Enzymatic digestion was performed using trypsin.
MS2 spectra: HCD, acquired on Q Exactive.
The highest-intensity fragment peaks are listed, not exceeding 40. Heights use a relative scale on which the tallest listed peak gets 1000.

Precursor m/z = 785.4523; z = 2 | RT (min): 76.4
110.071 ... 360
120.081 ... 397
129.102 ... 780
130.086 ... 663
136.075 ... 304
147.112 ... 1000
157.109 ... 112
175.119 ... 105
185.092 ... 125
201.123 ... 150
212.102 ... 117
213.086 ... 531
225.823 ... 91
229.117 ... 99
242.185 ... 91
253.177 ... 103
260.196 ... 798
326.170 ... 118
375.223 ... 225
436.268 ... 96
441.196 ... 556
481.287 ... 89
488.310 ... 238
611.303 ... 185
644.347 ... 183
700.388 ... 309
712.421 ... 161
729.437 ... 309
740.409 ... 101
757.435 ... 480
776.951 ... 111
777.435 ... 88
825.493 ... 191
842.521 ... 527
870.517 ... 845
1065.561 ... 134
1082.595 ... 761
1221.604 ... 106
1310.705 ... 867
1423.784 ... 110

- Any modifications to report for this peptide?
  No, none.

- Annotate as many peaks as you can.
  147.112 = y1; 1310.705 = b11; 870.517 = b7; 260.196 = y2; 129.102 = y1-H2O; 1082.595 = b9; 130.086 = y1-NH3; 441.196 = internal PDID; 213.086 = internal PD; 842.521 = a7; 757.435 = b6; 729.437 = a6; 700.388 = y6; 136.075 = Imm-Y; 488.310 = y4; 375.223 = y3; 644.347 = b5; 201.123 = internal DI-CO; 1065.561 = b9-NH3; 185.092 = internal PD-CO; 326.170 = internal IPD; 212.102 = internal PN; 1423.784 = b12; 740.409 = b6-NH3; 229.117 = internal DI; 242.185 = y2-H2O; 481.287 = b4

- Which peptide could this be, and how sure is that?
  RPNIYLIPDIDLK, probability 99%

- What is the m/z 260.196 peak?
  You are looking at y2 at m/z 260.196, which corresponds to the last 2 residues (LK), charge 1+.

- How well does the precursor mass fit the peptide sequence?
  Calculated m/z 785.4536 implies an error of -1.6 ppm.